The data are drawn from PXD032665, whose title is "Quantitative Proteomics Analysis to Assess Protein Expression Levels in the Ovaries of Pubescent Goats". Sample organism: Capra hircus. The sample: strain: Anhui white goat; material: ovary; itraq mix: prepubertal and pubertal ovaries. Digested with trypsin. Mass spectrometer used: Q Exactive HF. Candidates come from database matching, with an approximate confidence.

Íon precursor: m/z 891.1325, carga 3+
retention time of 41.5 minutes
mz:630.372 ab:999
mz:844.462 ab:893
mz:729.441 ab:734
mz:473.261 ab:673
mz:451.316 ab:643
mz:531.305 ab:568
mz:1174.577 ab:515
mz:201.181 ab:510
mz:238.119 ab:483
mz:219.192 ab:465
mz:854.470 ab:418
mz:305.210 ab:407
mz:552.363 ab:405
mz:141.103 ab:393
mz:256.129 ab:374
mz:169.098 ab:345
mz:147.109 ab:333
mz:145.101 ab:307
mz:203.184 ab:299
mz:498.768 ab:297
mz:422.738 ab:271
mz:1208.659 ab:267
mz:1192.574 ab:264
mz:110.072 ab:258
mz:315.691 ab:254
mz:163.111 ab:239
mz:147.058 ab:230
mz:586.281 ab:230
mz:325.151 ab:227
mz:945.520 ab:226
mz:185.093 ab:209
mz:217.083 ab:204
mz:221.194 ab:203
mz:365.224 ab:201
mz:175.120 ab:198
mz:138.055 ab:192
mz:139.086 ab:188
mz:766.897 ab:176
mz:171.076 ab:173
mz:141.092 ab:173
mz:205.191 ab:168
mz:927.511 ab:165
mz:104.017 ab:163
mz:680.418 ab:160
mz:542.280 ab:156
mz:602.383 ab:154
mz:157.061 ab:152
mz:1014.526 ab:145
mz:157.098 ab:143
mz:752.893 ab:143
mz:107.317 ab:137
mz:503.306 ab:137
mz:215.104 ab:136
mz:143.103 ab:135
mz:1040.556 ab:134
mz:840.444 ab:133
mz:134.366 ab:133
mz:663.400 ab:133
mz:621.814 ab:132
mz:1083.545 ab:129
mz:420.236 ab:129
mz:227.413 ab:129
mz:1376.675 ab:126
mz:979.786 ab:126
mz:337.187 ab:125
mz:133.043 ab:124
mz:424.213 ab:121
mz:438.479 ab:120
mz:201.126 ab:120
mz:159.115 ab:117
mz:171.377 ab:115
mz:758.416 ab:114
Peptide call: [iTRAQ8plex]-PEVVDTC[Carbamidomethyl]SLASPASVC[Propionamide]QTK[iTRAQ8plex]
ID confidence: 90%
Modifications: an iTRAQ 8-plex tag on the N-terminus, carbamidomethylation on C7, propionamide on C16 and an iTRAQ 8-plex tag on K19
Chemical formula: C99[13C]14H191N29[15N]2O38S2
Calculated mass: 2670.3818 Da
Precursor mass error: -2.3 ppm
Backbone bonds with an ion: 13 of 18
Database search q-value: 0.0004
Observed mass: 2670.376 Da
Order taken from the database: P1-E2, C7-S8, L9-A10, P12-A13, S14-V15
Assignments: 133.043 imm. C(cam) | 238.119 internal-ASP-H2O | 256.129 internal-ASP | 305.210 intact tag | 451.316 y1 | 503.306 a2 | 531.305 b2 | 552.363 y2 | 602.383 a3 | 630.372 b3 | 663.400 y3-NH3 | 680.418 y3 | 729.441 b4 | 844.462 b5 | 854.470 y4 | 927.511 b6-H2O | 945.520 b6 | 1040.556 y6 | 1174.577 b8-H2O | 1192.574 b8 | 1208.659 y8 | 1376.675 b10